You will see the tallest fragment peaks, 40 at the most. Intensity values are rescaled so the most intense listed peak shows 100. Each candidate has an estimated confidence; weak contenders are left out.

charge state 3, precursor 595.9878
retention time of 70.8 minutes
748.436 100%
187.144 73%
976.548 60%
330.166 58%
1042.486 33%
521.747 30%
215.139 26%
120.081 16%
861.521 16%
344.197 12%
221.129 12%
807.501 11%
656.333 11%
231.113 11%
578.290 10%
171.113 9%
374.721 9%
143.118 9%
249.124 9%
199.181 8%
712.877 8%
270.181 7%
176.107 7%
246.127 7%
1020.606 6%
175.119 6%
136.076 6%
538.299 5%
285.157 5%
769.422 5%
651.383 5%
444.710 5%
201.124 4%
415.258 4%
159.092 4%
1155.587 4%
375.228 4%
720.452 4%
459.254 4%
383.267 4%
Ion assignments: 120.08: immonium F, 136.08: immonium Y, 175.12: y1, 221.13: a2, 231.11: b2-H2O, 249.12: b2, 270.18: int LGV, 344.20: b3-H2O, 383.27: int LLGV, 444.71: y6 2+, 459.25: y3, 521.75: y8 2+, 578.29: y9 2+, 656.33: y11 2+, 712.88: y12 2+, 769.42: y13 2+, 1042.49: y8, 1155.59: y9
Proposed sequence: FTLLGVLPGHEYHFR
How sure: very strong
PTMs: none | Theoretical neutral mass: 1784.9362 Da | Precursor error: +3.0 ppm | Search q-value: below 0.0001 | Source protein: Immunoglobulin-like and fibronectin type III domain-containing protein 1 (Igfn1, Q3KNY0) | Taxon: Mus musculus | Precursor neutral mass: 1784.942 Da
Probably mixed in: TLDLPIYVTR, 2+, precursor 595.84. Ions: 215.14: b2, 330.17: b3, 538.30: y4, 651.38: y5, 748.44: y6, 861.52: y7, 976.55: y8

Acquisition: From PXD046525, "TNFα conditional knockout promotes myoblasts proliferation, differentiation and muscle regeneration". Biological source: Mus musculus. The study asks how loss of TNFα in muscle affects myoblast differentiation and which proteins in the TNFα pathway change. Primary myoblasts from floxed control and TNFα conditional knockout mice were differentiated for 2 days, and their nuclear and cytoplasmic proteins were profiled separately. Experimental condition: material: primary myoblasts; genotype: floxed control (Tnf flox); time: 2 days differentiation; extract: nuclear protein fraction. The protease used was trypsin. MS instrument: Orbitrap Exploris 480 | fragmentation: HCD.